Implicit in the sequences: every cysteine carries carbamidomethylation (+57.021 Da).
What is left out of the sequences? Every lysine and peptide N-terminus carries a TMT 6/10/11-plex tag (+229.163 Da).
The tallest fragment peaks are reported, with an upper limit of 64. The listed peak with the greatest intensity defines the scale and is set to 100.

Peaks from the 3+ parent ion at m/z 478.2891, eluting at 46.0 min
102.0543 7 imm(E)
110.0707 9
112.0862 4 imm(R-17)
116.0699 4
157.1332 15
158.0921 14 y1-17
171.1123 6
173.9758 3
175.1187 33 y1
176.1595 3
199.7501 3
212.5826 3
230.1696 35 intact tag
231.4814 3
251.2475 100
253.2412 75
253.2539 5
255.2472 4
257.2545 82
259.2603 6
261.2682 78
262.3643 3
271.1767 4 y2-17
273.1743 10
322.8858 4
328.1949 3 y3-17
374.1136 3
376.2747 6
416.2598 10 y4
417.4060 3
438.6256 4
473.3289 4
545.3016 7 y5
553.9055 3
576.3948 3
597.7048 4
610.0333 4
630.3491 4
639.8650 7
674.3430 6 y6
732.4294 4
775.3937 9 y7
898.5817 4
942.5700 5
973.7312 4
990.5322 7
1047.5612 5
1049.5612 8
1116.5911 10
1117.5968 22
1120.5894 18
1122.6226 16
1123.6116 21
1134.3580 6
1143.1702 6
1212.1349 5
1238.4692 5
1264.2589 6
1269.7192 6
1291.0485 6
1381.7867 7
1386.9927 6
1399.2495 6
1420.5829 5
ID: AKTEEAGLR, probability 90%
Formula: C56[13C]8H111N15[15N]2O19
Calculated monoisotopic mass: 1431.8451 Da
Explained intensity: 17%
Bond coverage: 5 of 8
Protein: Rootletin (MGAL_10B030738, A0A8B6DTX0)
Protein positions: 766-774
Species: Mytilus galloprovincialis
Measured neutral mass: 1431.845 Da
Residues whose order the peaks leave open: A1-K2, A6-L8

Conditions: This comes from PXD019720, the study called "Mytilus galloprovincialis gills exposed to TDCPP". In terms of species, the sample is from Mytilus galloprovincialis. Recorded for this sample: run type: fraction series; material: gills; mixed conditions: control, solvent control (acetone) and TDCPP 10 µg/L at 7 and 28 days; extract: high pH reversed-phase peptide fraction; fraction: fraction 3. Proteolytic enzyme: trypsin. Measurements were performed with LTQ Orbitrap Elite as the instrument.